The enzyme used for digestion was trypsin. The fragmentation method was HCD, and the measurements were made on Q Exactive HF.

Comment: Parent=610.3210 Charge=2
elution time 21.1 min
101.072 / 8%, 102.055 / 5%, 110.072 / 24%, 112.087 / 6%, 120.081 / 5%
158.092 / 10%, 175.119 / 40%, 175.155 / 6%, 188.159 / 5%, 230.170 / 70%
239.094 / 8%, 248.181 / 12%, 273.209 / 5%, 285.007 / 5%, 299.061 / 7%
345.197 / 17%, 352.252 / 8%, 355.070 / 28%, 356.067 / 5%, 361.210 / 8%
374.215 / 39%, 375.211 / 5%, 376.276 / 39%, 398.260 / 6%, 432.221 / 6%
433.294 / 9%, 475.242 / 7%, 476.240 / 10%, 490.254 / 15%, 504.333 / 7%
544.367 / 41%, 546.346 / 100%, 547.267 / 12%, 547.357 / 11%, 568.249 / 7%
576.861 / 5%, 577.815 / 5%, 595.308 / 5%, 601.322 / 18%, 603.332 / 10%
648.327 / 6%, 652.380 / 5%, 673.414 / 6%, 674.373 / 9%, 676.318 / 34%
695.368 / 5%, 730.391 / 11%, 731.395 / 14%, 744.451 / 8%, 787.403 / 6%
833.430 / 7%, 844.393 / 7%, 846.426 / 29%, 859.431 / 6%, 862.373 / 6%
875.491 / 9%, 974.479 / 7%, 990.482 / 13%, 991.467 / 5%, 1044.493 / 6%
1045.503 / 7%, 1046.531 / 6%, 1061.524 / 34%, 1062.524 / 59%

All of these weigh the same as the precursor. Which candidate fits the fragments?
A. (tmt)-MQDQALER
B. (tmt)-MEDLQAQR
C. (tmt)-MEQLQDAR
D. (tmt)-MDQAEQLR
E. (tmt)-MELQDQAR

Select E ((tmt)-MELQDQAR). The number of matched b and y ions is 4 for A, 8 for B, 8 for C, 5 for D and 11 for E.

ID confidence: secure
Peaks accounted for: 101.072 = imm. Q; 102.055 = imm. E; 112.087 = imm. R-NH3; 158.092 = y1-NH3; 175.119 = y1; 230.170 = tag ion; 361.210 = b1; 374.215 = y3; 490.254 = b2; 601.322 = precursor-H2O^2+; 603.332 = b3; 730.391 = y6; 731.395 = b4; 846.426 = b5; 859.431 = y7; 974.479 = b6; 1045.503 = b7